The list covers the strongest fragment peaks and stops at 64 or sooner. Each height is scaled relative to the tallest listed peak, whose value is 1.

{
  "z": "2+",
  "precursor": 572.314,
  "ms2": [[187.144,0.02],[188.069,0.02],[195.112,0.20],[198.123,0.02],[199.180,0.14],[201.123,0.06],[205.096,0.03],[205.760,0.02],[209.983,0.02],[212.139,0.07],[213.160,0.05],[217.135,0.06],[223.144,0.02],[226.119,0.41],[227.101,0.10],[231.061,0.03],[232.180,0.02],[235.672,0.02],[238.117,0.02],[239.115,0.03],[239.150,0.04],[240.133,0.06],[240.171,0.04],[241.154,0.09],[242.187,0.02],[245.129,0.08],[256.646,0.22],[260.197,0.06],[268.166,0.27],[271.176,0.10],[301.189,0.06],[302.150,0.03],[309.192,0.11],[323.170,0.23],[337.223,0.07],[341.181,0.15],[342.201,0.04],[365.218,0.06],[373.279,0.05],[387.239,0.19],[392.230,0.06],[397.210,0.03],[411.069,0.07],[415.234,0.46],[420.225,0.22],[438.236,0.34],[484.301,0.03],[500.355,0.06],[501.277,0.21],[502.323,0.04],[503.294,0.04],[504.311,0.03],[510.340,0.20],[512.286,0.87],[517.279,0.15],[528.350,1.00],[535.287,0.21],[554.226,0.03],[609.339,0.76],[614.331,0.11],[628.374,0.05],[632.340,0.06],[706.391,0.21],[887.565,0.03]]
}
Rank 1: PGIFPPPPPQP 99%
Matched intensity: 59%; Backbone bonds with an ion: 6 of 10; Protein match: Submaxillary gland androgen-regulated protein 3B (SMR3B, P02814); Position in protein: 69-79; Peptide ends: one end was not made by the enzyme
Peak assignments: 195.112 int(PP), 217.135 int(FP-CO), 226.119 y2-H2O, 227.101 y2-NH3, 240.171 a3, 245.129 int(FP), 268.166 b3, 323.170 y3-H2O, 341.181 y3, 387.239 a4, 415.234 b4, 420.225 y4-H2O, 438.236 y4, 512.286 b5, 517.279 int(PPPPQ), 535.287 y5, 609.339 b6, 614.331 int(PPPPPQ), 632.340 y6, 706.391 b7

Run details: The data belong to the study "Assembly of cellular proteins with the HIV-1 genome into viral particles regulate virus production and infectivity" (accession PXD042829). Species of origin: Homo sapiens. Sample details: strain: SupT1; material: virion RNA interactome capture eluate (oligo(dT) capture of purified viral particles). Enzyme used for proteolysis: trypsin. Instrument used: Q Exactive. Peaks come from MaxQuant's processed lists, in which most multiply charged fragments are given as 1+.